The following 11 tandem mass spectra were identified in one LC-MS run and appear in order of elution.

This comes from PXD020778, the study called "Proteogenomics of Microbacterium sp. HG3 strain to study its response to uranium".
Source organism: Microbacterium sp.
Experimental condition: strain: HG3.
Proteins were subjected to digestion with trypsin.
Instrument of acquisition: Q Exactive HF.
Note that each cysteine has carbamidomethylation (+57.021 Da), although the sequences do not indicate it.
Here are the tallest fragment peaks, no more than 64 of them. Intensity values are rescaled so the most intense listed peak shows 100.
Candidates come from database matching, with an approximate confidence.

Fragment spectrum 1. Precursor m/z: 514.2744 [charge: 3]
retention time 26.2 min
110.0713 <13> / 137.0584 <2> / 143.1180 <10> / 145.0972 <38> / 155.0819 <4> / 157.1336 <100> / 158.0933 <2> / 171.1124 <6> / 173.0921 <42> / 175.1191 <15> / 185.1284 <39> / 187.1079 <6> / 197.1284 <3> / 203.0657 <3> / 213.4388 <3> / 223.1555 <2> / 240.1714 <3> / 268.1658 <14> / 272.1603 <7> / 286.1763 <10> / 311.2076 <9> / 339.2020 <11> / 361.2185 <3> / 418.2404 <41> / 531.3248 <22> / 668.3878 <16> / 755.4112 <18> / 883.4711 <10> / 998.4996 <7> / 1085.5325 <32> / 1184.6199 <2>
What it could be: {"ALTAVSDQSHIGSVR": "99%"}
PTMs: none | Precursor mass error: +0.6 ppm | Backbone bonds with an ion: 11 of 14 | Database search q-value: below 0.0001 | Measured neutral mass: 1539.801 Da
Explained peaks: 110.0713 Imm-H; 143.1180 internal AV-CO; 145.0972 internal TA-CO; 155.0819 internal TA-H2O; 157.1336 a2; 158.0933 y1-NH3; 171.1124 internal AV; 173.0921 internal TA; 175.1191 y1; 185.1284 b2; 187.1079 internal VS; 203.0657 internal SD; 268.1658 b3-H2O; 272.1603 internal TAV; 286.1763 b3; 339.2020 b4-H2O; 361.2185 y3; 418.2404 y4; 531.3248 y5; 668.3878 y6; 755.4112 y7; 883.4711 y8; 998.4996 y9; 1085.5325 y10

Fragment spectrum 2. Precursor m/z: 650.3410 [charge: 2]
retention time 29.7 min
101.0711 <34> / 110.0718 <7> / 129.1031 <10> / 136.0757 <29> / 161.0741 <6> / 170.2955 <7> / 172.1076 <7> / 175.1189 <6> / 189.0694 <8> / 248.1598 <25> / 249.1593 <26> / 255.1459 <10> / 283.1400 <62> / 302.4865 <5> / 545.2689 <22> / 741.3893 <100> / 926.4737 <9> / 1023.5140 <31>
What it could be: {"YLPGQPVPEGSR": "90%"}
PTMs: none | Precursor mass error: +4.3 ppm | Backbone bonds with an ion: 5 of 11 | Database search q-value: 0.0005 | Measured neutral mass: 1298.667 Da
Explained peaks: 101.0711 Imm-Q; 136.0757 Imm-Y; 175.1189 y1; 249.1593 a2; 283.1400 internal PGQ; 545.2689 y5; 741.3893 y7; 926.4737 y9; 1023.5140 y10

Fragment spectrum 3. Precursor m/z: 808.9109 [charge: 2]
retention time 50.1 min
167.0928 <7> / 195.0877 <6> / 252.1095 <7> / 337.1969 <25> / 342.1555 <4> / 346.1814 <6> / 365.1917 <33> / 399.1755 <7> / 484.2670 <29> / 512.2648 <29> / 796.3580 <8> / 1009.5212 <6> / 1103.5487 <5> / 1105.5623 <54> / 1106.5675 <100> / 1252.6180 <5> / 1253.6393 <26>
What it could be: {"LGGHFPVLYTGENGR": "90%"}
PTMs: none | Precursor mass error: -2.1 ppm | Backbone bonds with an ion: 4 of 14 | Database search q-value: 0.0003 | Measured neutral mass: 1615.807 Da
Explained peaks: 167.0928 internal GH-CO; 195.0877 internal GH; 252.1095 internal GGH; 337.1969 a4; 342.1555 internal GHF; 346.1814 y3; 365.1917 b4; 399.1755 internal GGHF; 484.2670 a5; 512.2648 b5; 796.3580 y7; 1105.5623 y10; 1252.6180 y11; 1253.6393 b12-H2O

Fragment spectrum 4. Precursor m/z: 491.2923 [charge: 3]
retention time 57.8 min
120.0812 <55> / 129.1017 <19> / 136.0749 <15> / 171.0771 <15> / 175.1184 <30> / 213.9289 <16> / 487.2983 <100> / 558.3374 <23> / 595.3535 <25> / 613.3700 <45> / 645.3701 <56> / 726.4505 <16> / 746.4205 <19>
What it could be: {"RLEITLTSAGAALR": "90%"}
PTMs: none | Precursor mass error: +2.2 ppm | Backbone bonds with an ion: 6 of 13 | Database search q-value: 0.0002 | Measured neutral mass: 1470.855 Da
Explained peaks: 175.1184 y1; 487.2983 y5; 558.3374 y6; 595.3535 b5-H2O; 613.3700 b5; 645.3701 y7; 726.4505 b6; 746.4205 y8

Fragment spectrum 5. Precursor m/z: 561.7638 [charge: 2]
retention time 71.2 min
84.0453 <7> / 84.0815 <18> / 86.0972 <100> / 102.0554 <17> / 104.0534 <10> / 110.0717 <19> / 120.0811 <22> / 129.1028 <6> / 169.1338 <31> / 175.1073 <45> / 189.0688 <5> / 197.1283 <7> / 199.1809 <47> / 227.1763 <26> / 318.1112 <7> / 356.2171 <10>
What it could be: {"LIEMGMEGSVG": "90%"}
PTMs: none | Precursor mass error: +3.0 ppm | Backbone bonds with an ion: 3 of 10 | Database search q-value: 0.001 | Measured neutral mass: 1121.513 Da
Explained peaks: 84.0453 Imm-E-H2O; 86.0972 Imm-L/I; 102.0554 Imm-E; 104.0534 Imm-M; 175.1073 y2; 189.0688 internal MG; 199.1809 a2; 227.1763 b2; 318.1112 internal EMG; 356.2171 b3

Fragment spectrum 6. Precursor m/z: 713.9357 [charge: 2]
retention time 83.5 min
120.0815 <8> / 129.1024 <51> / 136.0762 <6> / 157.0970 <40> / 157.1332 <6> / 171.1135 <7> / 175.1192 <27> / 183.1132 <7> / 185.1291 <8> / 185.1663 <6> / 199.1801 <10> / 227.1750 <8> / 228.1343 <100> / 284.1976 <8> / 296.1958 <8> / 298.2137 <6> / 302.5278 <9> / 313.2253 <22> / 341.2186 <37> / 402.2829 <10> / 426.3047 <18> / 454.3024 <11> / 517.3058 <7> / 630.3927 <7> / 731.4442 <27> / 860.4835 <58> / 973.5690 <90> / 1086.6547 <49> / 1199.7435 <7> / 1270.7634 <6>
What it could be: {"GVALLIETIDKVR": "99%"}
PTMs: none | Precursor mass error: +0.9 ppm | Backbone bonds with an ion: 10 of 12 | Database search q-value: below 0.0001 | Measured neutral mass: 1425.857 Da
Explained peaks: 129.1024 a2; 157.0970 b2; 157.1332 internal AL-CO; 171.1135 internal VA; 175.1192 y1; 185.1291 internal AL; 199.1801 internal LL-CO; 227.1750 internal LL; 228.1343 b3; 284.1976 internal VAL; 298.2137 internal ALL; 313.2253 a4; 341.2186 b4; 402.2829 y3; 426.3047 a5; 454.3024 b5; 517.3058 y4; 630.3927 y5; 731.4442 y6; 860.4835 y7; 973.5690 y8; 1086.6547 y9; 1199.7435 y10; 1270.7634 y11

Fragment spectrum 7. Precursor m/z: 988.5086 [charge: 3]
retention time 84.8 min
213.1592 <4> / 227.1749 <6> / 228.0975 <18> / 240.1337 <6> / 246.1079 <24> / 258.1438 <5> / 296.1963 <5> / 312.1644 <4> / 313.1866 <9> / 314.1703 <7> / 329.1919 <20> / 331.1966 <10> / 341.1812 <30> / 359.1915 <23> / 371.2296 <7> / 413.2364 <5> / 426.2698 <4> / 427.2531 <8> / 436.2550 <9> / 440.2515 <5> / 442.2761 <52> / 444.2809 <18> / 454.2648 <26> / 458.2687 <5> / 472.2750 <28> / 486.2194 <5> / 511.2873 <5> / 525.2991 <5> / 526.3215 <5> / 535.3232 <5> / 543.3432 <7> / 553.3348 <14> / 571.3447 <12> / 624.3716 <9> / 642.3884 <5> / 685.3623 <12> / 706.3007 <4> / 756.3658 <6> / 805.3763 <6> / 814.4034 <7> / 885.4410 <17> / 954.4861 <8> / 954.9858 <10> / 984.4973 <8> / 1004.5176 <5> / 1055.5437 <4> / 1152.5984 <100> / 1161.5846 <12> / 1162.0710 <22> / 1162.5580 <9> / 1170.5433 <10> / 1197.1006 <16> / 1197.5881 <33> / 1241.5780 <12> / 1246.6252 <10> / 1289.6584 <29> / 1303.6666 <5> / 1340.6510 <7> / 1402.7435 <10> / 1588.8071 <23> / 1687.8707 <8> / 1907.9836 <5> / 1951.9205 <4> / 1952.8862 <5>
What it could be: {"TGSLLVAGEEVGYVGELHPAVAEGADLPGR": "99%"}
PTMs: none | Precursor mass error: +0.1 ppm | Backbone bonds with an ion: 16 of 29 | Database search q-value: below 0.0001 | Measured neutral mass: 2962.504 Da
Explained peaks: 213.1592 internal LV; 227.1749 internal LL; 228.0975 b3-H2O; 240.1337 internal GSL-H2O; 246.1079 b3; 258.1438 internal GSL; 312.1644 y3-NH3; 329.1919 y3; 331.1966 a4; 341.1812 b4-H2O; 359.1915 b4; 371.2296 internal GSLL; 442.2761 y4; 444.2809 a5; 454.2648 b5-H2O; 472.2750 b5; 553.3348 b6-H2O; 571.3447 b6; 624.3716 b7-H2O; 685.3623 y7; 814.4034 y8; 885.4410 y9; 954.4861 y19²⁺; 954.9858 b19²⁺; 1055.5437 y11; 1152.5984 y12; 1246.6252 y25²⁺; 1289.6584 y13; 1402.7435 y14; 1588.8071 y16; 1687.8707 y17

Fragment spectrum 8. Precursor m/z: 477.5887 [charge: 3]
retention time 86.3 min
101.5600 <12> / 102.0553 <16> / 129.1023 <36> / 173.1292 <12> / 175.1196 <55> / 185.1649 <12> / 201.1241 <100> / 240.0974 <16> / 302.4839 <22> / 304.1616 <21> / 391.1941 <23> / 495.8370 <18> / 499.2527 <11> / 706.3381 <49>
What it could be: {"QLEQLLDSLSER": "90%"}
PTMs: none | Precursor mass error: +2.1 ppm | Backbone bonds with an ion: 5 of 11 | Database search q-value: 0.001 | Measured neutral mass: 1429.744 Da
Explained peaks: 102.0553 Imm-E; 175.1196 y1; 304.1616 y2; 391.1941 y3; 499.2527 b4; 706.3381 y6

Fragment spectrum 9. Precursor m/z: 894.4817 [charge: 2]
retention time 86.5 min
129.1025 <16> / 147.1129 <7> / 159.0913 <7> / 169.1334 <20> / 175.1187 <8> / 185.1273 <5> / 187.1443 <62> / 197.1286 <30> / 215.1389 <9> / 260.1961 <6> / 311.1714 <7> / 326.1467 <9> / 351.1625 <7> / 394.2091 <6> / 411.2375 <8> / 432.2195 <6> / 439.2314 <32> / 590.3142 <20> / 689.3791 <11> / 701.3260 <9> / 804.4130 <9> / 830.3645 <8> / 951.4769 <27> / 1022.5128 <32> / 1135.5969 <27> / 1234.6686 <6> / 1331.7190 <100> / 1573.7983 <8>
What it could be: {"TLGGGAPVLAFDVGGTDIK": "99%"}
PTMs: none | Precursor mass error: +1.3 ppm | Backbone bonds with an ion: 11 of 18 | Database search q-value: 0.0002 | Measured neutral mass: 1786.949 Da
Explained peaks: 129.1025 y1-H2O; 147.1129 y1; 185.1273 internal LA; 187.1443 a2; 197.1286 b2-H2O; 215.1389 b2; 260.1961 y2; 311.1714 b4-H2O; 439.2314 b6-H2O; 590.3142 y6; 689.3791 y7; 804.4130 y8; 951.4769 y9; 1022.5128 y10; 1135.5969 y11; 1234.6686 y12; 1331.7190 y13

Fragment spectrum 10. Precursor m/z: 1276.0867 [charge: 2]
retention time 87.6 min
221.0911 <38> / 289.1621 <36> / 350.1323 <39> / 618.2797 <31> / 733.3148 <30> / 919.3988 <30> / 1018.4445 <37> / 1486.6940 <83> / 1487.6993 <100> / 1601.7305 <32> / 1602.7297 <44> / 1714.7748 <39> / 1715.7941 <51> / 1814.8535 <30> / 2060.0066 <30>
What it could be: {"GYEVDSSVIDGPQSVVWDEAENR": "90%"}
PTMs: none | Precursor mass error: +3.1 ppm | Backbone bonds with an ion: 10 of 22 | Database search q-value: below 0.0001 | Measured neutral mass: 2550.159 Da
Explained peaks: 221.0911 b2; 289.1621 y2; 350.1323 b3; 618.2797 y5; 733.3148 y6; 919.3988 y7; 1018.4445 y8; 1486.6940 y13; 1487.6993 y13 M+1; 1601.7305 y14; 1602.7297 y14 M+1; 1714.7748 y15

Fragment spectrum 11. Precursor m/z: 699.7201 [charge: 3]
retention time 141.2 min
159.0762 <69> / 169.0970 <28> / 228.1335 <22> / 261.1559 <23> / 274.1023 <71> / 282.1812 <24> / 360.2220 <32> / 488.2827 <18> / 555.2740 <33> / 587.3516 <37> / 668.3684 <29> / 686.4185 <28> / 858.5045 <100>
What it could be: {"SADPALLIEDTITAVVQVGGK": "99%"}
PTMs: none | Precursor mass error: +0.9 ppm | Backbone bonds with an ion: 9 of 20 | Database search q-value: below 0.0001 | Measured neutral mass: 2096.138 Da
Explained peaks: 159.0762 b2; 169.0970 internal PA; 228.1335 internal VQ; 261.1559 y3; 274.1023 b3; 282.1812 internal PAL; 360.2220 y4; 488.2827 y5; 555.2740 b6; 587.3516 y6; 686.4185 y7; 858.5045 y9